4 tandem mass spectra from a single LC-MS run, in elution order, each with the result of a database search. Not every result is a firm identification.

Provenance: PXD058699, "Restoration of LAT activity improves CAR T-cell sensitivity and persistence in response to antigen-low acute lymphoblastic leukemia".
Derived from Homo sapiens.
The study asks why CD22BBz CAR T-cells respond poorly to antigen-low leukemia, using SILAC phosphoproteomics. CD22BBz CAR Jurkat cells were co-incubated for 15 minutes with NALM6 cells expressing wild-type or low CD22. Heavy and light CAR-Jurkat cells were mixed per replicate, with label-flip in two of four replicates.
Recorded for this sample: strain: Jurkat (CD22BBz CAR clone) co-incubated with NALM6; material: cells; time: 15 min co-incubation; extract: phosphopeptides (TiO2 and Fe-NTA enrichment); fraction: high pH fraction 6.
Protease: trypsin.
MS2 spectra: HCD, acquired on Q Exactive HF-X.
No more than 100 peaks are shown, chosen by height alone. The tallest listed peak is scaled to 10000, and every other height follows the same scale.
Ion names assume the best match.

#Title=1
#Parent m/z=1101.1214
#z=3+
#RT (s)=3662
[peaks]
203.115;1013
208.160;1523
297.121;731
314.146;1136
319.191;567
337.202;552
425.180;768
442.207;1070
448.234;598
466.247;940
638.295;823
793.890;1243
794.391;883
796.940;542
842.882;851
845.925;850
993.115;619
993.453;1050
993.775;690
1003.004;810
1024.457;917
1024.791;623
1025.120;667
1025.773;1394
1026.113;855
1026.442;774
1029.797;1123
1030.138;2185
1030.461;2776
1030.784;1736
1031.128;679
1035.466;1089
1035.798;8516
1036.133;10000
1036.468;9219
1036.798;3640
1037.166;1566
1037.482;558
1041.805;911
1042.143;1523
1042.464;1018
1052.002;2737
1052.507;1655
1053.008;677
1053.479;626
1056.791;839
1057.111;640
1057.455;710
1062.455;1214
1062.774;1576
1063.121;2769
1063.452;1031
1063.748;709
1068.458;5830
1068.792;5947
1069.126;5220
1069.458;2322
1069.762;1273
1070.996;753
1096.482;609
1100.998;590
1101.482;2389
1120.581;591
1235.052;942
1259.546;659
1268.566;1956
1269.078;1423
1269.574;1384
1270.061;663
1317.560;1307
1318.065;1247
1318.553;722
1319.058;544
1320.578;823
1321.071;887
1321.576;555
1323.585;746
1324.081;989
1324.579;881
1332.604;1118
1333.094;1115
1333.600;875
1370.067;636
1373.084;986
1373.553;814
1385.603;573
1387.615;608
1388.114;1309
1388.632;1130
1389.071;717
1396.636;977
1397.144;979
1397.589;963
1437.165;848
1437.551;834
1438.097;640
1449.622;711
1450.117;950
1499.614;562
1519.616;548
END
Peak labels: 208.16: y2 +GK[Label:2H(4)] | 337.20: y3 +E | 466.25: y4 +E | 638.30: y6 +GD | 314.15: b4 | 442.21: b5 +Q | 1519.62: b14 | 319.19: y3-H2O | 448.23: y4-H2O | 842.88: y14-H3PO4^2 | 1317.56: y22-H3PO4^2 | 297.12: b4-NH3 | 425.18: b5-NH3 | 1071.00: b19-H3PO4^2 | 1068.46: precursor-H3PO4^3 | 1068.79: precursor-H3PO4^3 13C | 1069.13: precursor-H3PO4^3 13C2 | 1069.46: precursor-H3PO4^3 13C3 | 1318.07: y22-H3PO4^2 13C
Likeliest peptide: GAGQQQSQEMMEVDR[Label:13C(6)]R[Label:13C(6)]VES[Phospho]EES[Phospho]GDEEGK[Label:2H(4)] (90%)

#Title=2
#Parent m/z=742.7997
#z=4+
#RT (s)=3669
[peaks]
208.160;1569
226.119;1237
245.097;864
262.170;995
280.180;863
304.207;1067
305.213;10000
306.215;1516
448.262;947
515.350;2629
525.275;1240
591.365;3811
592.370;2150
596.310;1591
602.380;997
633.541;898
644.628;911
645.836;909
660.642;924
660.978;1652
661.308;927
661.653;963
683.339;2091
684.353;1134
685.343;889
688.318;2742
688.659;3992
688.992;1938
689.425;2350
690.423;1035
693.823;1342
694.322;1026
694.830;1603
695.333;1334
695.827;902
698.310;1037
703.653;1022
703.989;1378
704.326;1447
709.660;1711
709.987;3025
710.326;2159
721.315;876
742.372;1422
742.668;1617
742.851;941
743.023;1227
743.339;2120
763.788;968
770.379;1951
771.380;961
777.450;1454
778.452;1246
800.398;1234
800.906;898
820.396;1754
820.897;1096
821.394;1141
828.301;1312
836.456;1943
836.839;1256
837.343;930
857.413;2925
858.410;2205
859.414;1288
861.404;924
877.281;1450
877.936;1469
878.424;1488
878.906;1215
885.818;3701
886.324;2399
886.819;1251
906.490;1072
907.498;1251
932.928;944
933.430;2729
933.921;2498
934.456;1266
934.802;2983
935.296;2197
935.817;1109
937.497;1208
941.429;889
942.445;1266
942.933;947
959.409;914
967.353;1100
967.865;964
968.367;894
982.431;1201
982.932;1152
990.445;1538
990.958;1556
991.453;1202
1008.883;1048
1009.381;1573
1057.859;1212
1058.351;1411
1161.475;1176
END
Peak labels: 208.16: y2 +GK[Label:2H(4)] | 305.21: y3 +P | 515.35: y5 +PL | 602.38: y6 +S | 836.46: y8 +M[Oxidation]S | 937.50: y9 +T | 448.26: b4 | 934.80: b15^2 | 763.79: b13-H3PO4^2 | 828.30: b14-H3PO4^2 | 885.82: b15-H3PO4^2 | 967.35: b16-H3PO4^2 | 1057.86: b17-H2O^2 | 306.22: y3 13C | 886.32: b15-H3PO4^2 13C | 886.82: b15-H3PO4^2 13C2 | 935.30: b15^2 13C | 1058.35: b17-H2O^2 13C
Likeliest peptide: GR[Label:13C(6)]LDSS[Phospho]EMDHS[Phospho]ENEDYTM[Oxidation]SSPLPGK[Label:2H(4)] (50%) or GR[Label:13C(6)]LDS[Phospho]SEMDHS[Phospho]ENEDYTM[Oxidation]SSPLPGK[Label:2H(4)] (40%) or GR[Label:13C(6)]LDS[Phospho]S[Phospho]EMDHSENEDYTM[Oxidation]SSPLPGK[Label:2H(4)] (10%)
These differ only in where the modification sits.

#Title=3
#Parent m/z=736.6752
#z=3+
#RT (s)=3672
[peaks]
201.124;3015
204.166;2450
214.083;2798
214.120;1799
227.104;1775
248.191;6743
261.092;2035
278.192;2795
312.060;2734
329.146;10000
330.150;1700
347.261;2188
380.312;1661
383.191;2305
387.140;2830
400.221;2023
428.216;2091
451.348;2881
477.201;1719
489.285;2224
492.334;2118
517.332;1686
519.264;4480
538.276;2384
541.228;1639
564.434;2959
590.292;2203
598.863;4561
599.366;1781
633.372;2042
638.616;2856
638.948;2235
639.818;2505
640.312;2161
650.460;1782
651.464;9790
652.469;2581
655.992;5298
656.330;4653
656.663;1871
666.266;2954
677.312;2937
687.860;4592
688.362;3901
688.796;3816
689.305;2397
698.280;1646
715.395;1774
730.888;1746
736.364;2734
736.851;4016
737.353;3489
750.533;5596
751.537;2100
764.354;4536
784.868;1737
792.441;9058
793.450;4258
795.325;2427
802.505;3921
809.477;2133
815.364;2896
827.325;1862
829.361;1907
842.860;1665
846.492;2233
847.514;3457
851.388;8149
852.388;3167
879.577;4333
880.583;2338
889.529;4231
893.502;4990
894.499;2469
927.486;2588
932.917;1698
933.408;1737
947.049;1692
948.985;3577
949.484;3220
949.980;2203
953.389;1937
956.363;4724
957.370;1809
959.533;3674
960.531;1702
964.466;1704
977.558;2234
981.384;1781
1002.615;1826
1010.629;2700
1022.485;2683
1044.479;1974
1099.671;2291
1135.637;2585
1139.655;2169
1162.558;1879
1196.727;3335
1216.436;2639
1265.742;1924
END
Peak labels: 248.19: y2 +PK[Label:2H(4)] | 380.31: y3 +K[Label:2H(4)] | 451.35: y4 +A | 564.43: y5 +L | 651.46: y6 +S | 750.53: y7 +V | 879.58: y8 +E | 1139.66: y10 +EM | 948.99: y18^2 | 312.06: b3 +SGS[Phospho] | 214.08: b3-H3PO4 | 652.47: y6 13C | 751.54: y7 13C | 880.58: y8 13C | 949.48: y18^2 13C | 949.98: y18^2 13C2
Likeliest peptide: SGS[Phospho]PSDNSGAEEMEVSLAK[Label:2H(4)]PK[Label:2H(4)] (85%) or S[Phospho]GSPSDNSGAEEMEVSLAK[Label:2H(4)]PK[Label:2H(4)] (10%)
These differ only in where the modification sits.

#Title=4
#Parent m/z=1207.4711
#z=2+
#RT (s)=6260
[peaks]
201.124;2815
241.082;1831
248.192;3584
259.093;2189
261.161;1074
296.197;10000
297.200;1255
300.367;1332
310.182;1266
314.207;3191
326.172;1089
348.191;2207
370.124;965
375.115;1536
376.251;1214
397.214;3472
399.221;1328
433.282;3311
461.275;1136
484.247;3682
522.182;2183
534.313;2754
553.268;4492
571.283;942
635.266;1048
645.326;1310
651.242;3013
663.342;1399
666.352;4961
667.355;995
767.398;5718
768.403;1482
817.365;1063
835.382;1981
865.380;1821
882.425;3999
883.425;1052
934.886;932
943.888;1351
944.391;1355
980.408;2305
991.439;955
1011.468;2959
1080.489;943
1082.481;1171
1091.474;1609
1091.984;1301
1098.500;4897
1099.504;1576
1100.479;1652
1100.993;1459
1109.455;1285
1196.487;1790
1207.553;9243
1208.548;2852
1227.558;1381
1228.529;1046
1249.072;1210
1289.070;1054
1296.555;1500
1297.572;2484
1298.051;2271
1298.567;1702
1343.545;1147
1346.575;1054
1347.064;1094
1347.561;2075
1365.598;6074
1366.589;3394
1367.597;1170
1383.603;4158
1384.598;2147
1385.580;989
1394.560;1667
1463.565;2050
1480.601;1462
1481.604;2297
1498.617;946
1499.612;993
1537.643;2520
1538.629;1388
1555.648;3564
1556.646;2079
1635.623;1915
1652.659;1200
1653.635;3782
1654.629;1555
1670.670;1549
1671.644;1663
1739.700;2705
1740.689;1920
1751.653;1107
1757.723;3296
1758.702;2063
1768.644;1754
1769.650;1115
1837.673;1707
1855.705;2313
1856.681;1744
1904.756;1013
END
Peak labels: 310.18: y2 +ER[Label:13C(6)] | 397.21: y3 +S | 484.25: y4 +S | 651.24: y5 +S[Phospho] | 865.38: y7 +TL | 980.41: y8 +D | 1109.46: y9 +E | 1196.49: y10 +S | 201.12: b2 +LS | 314.21: b3 +L | 461.28: b4 +F | 663.34: b6 +SD | 835.38: b8 +GD | 553.27: y5-H3PO4 | 666.35: y6-H3PO4 | 767.40: y7-H3PO4 | 882.43: y8-H3PO4 | 1011.47: y9-H3PO4 | 1098.50: y10-H3PO4 | 1227.56: y11-H3PO4 | 1394.56: y12-H3PO4 | 1481.60: y13-H3PO4 | 1653.64: y15-H3PO4 | 1768.64: y16-H3PO4 | 1855.71: y17-H3PO4 | 296.20: b3-H2O | 645.33: b6-H2O | 817.37: b8-H2O | 991.44: b10-H3PO4 | 433.28: a4 | 261.16: int LF | 348.19: int SLF | 375.12: int SDGD | 297.20: b3-H2O 13C | 667.36: y6-H3PO4 13C | 768.40: y7-H3PO4 13C | 883.43: y8-H3PO4 13C | 1099.50: y10-H3PO4 13C | 1654.63: y15-H3PO4 13C | 1769.65: y16-H3PO4 13C
Likeliest peptide: LSLFSDGDSS[Phospho]ESEDTLS[Phospho]SSER[Label:13C(6)] (60%) or LSLFSDGDS[Phospho]SESEDTLS[Phospho]SSER[Label:13C(6)] (25%)
These differ only in where the modification sits.